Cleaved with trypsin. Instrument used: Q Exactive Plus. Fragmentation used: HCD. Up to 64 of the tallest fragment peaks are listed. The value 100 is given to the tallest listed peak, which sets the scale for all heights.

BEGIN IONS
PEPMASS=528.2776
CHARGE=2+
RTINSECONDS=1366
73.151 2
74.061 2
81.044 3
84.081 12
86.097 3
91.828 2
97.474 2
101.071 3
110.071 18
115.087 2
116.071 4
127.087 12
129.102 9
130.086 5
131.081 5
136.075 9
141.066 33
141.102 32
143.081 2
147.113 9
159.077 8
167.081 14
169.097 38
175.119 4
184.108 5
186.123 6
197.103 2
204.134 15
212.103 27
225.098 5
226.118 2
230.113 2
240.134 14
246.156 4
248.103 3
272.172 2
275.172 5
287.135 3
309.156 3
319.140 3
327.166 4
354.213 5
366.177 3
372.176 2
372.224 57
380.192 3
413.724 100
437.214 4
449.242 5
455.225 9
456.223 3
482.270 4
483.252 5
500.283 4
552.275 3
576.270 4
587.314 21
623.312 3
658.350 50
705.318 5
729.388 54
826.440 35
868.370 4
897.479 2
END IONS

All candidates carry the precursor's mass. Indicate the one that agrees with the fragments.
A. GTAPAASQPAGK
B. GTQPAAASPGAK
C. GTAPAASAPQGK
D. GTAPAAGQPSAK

Choose A, GTAPAASQPAGK. Matched fragment ions of the b and y series: 15 for A, 8 for B, 13 for C and 11 for D.

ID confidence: 99%
Peaks accounted for: imm. T at 74.061, imm. K-NH3 at 84.081, imm. Q at 101.071, int AA-CO at 115.087, y1-H2O at 129.102, y1-NH3 at 130.086, a2 at 131.081, b2-H2O at 141.066, int AP-CO at 141.102, int AA at 143.081, y1 at 147.113, b2 at 159.077, int AP at 169.097, y2-H2O at 186.123, y2 at 204.134, b3-H2O at 212.103, int QP at 226.118, b3 at 230.113, int APA at 240.134, y3 at 275.172, int ASQ at 287.135, b4-H2O at 309.156, b4 at 327.166, y4-H2O at 354.213, y4 at 372.224, b5-H2O at 380.192, y9++ at 413.724, y10++ at 449.242, int PAASQ at 455.225, y5-NH3 at 483.252, y5 at 500.283, int PAASQP at 552.275, y6 at 587.314, y7 at 658.350, y8 at 729.388, y9 at 826.440, y10 at 897.479